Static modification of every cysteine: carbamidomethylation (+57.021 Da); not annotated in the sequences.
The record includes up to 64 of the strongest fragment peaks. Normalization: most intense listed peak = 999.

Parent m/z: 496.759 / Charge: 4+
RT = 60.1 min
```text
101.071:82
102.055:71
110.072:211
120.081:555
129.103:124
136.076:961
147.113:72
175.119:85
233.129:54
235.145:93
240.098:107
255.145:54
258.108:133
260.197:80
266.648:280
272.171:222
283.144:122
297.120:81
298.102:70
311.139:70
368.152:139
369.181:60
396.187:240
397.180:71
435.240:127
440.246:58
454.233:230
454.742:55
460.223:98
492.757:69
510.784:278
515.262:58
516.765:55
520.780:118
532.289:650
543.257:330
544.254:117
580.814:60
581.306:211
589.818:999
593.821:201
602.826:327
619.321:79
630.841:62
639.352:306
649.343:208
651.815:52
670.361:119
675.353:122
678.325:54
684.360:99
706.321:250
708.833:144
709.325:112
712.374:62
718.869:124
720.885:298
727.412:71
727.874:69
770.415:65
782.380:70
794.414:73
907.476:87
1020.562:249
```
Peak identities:
147.113  y1 +K
260.197  y2 +L
589.818  y10^2+
639.352  y11^2+ +V
720.885  y12^2+ +Y
794.414  y13^2+ +F
454.742  y15^4+ +EV
298.102  b3 +[Gln->pyro-Glu]-QGE
709.325  b12^2+
129.103  y1-18
454.233  y8-18^2+
532.289  y9-18^2+
580.814  y10-18^2+
581.306  y10-17^2+
630.841  y11-17^2+
712.374  y12-17^2+
283.144  FY-28 internal
311.139  FY internal
101.071  immonium Q
102.055  immonium E
110.072  immonium H
120.081  immonium F
136.076  immonium Y
Peptide: [Gln->pyro-Glu]-QGEVFYVPRDENLGHLK - good, 90%
PTMs: cyclisation to pyroglutamate on the N-terminus | Chemical formula: C90H134N24O27 | Stretches of unproven order: Q1-G2, P8-N12, L13-H15

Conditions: Sample details: material: tempeh; extract: SDS lysate, S-Trap tryptic peptides. Digestion: trypsin. The mass spectrometer used was Orbitrap Exploris 480, with HCD as the fragmentation method.